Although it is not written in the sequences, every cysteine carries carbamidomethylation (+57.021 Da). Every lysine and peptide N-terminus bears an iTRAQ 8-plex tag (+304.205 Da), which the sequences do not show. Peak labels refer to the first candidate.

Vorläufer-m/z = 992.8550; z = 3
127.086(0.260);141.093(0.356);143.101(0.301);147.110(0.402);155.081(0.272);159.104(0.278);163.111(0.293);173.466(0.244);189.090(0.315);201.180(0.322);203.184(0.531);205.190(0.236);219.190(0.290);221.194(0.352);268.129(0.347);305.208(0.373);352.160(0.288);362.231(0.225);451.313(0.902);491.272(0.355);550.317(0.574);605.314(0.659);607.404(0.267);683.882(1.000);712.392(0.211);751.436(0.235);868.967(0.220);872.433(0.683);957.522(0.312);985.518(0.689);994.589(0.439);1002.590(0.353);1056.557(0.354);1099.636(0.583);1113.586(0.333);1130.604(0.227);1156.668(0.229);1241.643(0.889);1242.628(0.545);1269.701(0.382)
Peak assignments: 451.313 is y1 +K | 607.404 is y3 +GV | 1002.590 is y7 | 1099.636 is y8 +P | 550.317 is y8^2 | 1156.668 is y9 +G | 1269.701 is y10 +P[+15.9949] | 683.882 is y11^2 +P | 712.392 is y12^2 +G | 362.231 is b1 +G | 491.272 is b2 +E | 605.314 is b4 +GG | 872.433 is b7 +PP[+15.9949]G | 985.518 is b8 +I | 1056.557 is b9 +A | 1113.586 is b10 +G | 1241.643 is b11 +Q | 957.522 is a8 | 127.086 is int GP-CO | 155.081 is int GP | 268.129 is int GPP[+15.9949]
Sequences that fit:
  GEGGPP[+15.9949]GIAGQPGGTGPP[+15.9949]GPP[+15.9949]GPQGVK	moderate, 65%
Precursor neutral mass: 2975.543 Da

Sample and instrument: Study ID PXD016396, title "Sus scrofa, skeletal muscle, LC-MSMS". Species sampled: Sus scrofa domesticus. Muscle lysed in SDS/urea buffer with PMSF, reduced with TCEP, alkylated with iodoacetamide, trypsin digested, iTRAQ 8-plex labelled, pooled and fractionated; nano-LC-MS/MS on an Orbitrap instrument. Sample details: run type: fraction series; strain: Duroc x Landrace x Large White crossbred; material: longissimus dorsi skeletal muscle; multiplexed diets: control (1.31% lysine), lysine deficiency (0.83% lysine), lysine rescue, pooled reference; fraction: 12. Enzyme: trypsin. The mass spectrometer used was Orbitrap Fusion, with HCD as the fragmentation method.